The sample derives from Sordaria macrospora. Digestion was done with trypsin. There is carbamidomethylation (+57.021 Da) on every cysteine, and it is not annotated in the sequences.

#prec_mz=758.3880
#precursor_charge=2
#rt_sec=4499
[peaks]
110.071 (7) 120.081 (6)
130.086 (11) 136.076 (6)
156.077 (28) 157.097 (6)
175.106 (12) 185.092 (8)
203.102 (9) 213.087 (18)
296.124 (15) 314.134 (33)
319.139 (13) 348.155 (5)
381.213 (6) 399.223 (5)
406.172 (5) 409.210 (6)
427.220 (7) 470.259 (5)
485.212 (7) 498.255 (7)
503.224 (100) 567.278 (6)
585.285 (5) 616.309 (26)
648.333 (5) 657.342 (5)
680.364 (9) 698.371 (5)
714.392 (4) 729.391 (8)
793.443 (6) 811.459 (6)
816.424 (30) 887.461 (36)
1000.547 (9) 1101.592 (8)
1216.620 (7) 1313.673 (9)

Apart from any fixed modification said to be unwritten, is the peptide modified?
No modification to report.

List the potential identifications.
TTPDTLASLLPSYH, 99%

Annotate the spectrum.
[(110.071, "imm H"), (136.076, "imm Y"), (156.077, "y1"), (175.106, "a2"), (185.092, "b2-H2O"), (203.102, "b2"), (213.087, "internal PD"), (296.124, "internal TPD-H2O"), (314.134, "internal TPD"), (319.139, "y2"), (348.155, "internal PSY"), (406.172, "y3"), (427.220, "internal PDTL"), (485.212, "y4-H2O"), (498.255, "internal PDTLA"), (503.224, "y4"), (585.285, "internal PDTLAS"), (616.309, "y5"), (648.333, "y12-H2O 2+"), (657.342, "y12 2+"), (729.391, "y6"), (816.424, "y7"), (887.461, "y8"), (1000.547, "y9"), (1101.592, "y10"), (1216.620, "y11"), (1313.673, "y12")]

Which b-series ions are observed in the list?
b2.

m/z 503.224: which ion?
mz=503.224; ion=y4; description=the last 4 residues (PSYH), charge 1+

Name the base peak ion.
What appears at m/z 503.224 is y4, namely the last 4 residues (PSYH), charge 1+.

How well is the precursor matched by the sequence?
theoretical_mz=758.3881; error=-0.1 ppm.